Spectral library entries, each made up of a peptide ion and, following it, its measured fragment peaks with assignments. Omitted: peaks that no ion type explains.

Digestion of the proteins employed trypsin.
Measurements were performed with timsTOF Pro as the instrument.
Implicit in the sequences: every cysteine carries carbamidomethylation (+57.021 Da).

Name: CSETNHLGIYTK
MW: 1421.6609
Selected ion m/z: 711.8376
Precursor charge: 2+
peak_mz    Intensity  annotation
--------------------------------
230.152    25         y2-H2O+
377.108    51         b3+
411.222    165        y3+
416.237    30         y7++
422.215    26         int(NHLG)
460.149    31         b4-H2O+
581.327    158        y5+
592.191    29         b5+
631.822    40         y11++
702.830    34         prec-H2O++
831.476    125        y7+
899.370    205        b8+
1046.552   70         y9+
1175.611   31         y10+
1422.665   999        prec+
Certainty: 0.99